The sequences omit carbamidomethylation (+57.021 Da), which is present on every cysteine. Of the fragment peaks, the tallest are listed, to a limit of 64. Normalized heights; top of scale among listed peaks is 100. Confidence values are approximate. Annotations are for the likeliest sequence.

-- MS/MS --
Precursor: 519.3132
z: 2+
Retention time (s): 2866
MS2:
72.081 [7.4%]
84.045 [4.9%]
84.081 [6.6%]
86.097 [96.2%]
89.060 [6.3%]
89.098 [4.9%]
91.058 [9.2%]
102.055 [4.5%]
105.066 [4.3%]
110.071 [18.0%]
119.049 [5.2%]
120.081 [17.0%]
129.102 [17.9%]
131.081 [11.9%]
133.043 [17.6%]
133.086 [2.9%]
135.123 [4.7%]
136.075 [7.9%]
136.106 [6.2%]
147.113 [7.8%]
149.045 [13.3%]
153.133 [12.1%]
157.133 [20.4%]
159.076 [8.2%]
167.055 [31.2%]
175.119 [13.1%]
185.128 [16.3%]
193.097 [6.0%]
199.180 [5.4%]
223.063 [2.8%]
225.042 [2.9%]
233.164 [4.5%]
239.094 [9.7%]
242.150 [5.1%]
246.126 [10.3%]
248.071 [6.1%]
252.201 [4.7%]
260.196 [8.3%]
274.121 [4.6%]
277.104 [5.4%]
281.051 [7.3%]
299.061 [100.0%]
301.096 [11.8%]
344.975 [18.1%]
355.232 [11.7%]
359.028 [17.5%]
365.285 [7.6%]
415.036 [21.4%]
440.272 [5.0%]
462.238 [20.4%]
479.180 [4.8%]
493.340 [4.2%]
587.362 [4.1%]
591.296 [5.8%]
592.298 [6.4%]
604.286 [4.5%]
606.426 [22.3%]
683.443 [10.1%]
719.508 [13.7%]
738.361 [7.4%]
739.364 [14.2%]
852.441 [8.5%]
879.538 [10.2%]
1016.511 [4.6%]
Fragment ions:
153.13	y1
252.20	y2
365.29	y3
493.34	y4
606.43	y5
719.51	y6
879.54	y7
440.27	y7²⁺
159.08	b2
135.12	y1-H2O
136.11	y1-NH3
301.10	b3-H2O
131.08	a2
355.23	int. ILQ
72.08	imm(V)
84.05	imm(Q-NH3)
86.10	imm(L/I)
133.04	imm(C(cam))
Best match: ASCILQLVK[Label:13C(6)] (almost certain, 99%)
Chemical formula: C39[13C]6H82N12O13S
Theoretical neutral mass: 1036.6046 Da
Precursor error: +6.9 ppm
Protein's organism: Mus musculus
Neutral mass: 1036.612 Da
Order taken from the database: A1-S2

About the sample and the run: This sample is of Mus musculus origin. Recorded for this sample: medium: heavy lysine (13C6-lysine) diet. Proteolysis was carried out with trypsin. Which instrument and fragmentation? Q Exactive and HCD.